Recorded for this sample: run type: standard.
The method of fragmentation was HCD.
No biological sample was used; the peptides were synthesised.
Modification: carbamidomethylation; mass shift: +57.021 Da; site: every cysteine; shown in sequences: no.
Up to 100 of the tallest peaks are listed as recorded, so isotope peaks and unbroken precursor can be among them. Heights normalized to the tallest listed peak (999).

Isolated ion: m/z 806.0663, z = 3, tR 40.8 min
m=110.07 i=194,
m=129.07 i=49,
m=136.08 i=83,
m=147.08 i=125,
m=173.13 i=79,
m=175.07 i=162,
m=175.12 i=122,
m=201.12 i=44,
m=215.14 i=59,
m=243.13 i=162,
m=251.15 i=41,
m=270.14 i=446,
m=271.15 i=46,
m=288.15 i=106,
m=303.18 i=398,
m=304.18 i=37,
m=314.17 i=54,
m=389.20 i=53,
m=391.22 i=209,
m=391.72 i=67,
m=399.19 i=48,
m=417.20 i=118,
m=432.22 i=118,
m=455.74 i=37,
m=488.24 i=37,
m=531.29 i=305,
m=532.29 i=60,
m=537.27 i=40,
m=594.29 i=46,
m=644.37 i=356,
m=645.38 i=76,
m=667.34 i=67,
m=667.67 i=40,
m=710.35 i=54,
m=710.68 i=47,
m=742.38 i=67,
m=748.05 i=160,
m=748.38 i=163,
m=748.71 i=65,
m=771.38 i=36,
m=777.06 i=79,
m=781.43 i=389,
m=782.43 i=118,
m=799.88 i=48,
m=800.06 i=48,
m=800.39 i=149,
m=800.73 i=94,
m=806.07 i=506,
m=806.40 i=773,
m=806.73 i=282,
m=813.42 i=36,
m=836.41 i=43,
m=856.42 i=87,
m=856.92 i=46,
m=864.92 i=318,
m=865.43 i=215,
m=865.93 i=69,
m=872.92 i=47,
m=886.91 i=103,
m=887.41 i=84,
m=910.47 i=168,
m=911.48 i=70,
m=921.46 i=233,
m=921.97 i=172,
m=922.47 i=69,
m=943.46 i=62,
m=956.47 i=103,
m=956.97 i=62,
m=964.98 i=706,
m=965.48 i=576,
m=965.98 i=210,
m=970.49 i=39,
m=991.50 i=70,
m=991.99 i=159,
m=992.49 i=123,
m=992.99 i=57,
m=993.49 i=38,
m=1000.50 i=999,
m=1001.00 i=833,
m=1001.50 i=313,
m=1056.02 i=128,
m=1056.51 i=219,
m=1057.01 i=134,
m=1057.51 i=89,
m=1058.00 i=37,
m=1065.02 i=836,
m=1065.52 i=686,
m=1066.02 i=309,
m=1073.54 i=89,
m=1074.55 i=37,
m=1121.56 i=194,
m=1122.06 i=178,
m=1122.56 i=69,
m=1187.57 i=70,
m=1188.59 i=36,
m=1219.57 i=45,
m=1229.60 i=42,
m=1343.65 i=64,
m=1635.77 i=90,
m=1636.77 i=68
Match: SSLEASLGRAQENYEHLVEQR, very high, 99%
Mods: none | Formula: C101H162N32O37 | Matched intensity: 95% | Bond coverage: 17 of 20
Matched peaks: 175.12 y1; 303.18 y2; 432.22 y3; 531.29 y4; 644.37 y5; 781.43 y6; 391.22 y6++; 910.47 y7; 455.74 y7++; 1073.54 y8; 537.27 y8++; 1187.57 y9; 594.29 y9++; 836.41 y13++; 864.92 y14++; 921.46 y15++; 964.98 y16++; 1000.50 y17++; 1065.02 y18++; 710.35 y18+++; 1121.56 y19++; 748.05 y19+++; 777.06 y20+++; 175.07 b2; 288.15 b3; 417.20 b4; 488.24 b5; 1229.60 b12; 1343.65 b13; 1635.77 b15; 886.91 b16++; 943.46 b17++; 1056.51 y8-NH3; 856.42 y14-NH3++; 956.47 y16-NH3++; 991.50 y17-H2O++; 991.99 y17-NH3++; 1056.02 y18-H2O++; 270.14 b3-H2O; 399.19 b4-H2O; 147.08 a2; 389.20 a4; 800.06 p-H2O+++; 800.39 p-NH3+++; 806.07 p+++; 173.13 int. SL-CO; 201.12 int. SL; 215.14 int. LE-CO; 243.13 int. LE; 251.15 int. HL; 314.17 int. LEA; 110.07 immonium H; 136.08 immonium Y; 271.15 b3-H2O iso1; 304.18 y2 iso1; 391.72 y6++ iso1; 532.29 y4 iso1; 645.38 y5 iso1; 710.68 y18+++ iso1; 748.38 y19+++ iso1; 748.71 y19+++ iso2; 782.43 y6 iso1; 800.73 p-NH3+++ iso1; 806.40 p+++ iso1; 806.73 p+++ iso2; 856.92 y14-NH3++ iso1; 865.43 y14++ iso1; 865.93 y14++ iso2; 887.41 b16++ iso1; 911.48 y7 iso1; 921.97 y15++ iso1; 922.47 y15++ iso2; 956.97 y16-NH3++ iso1; 965.48 y16++ iso1; 965.98 y16++ iso2; 992.49 y17-NH3++ iso1; 992.99 y17-NH3++ iso2; 993.49 y17-NH3++ iso3; 1001.00 y17++ iso1; 1001.50 y17++ iso2; 1065.52 y18++ iso1; 1066.02 y18++ iso2; 1074.55 y8 iso1; 1122.06 y19++ iso1; 1122.56 y19++ iso2; 1636.77 b15 iso1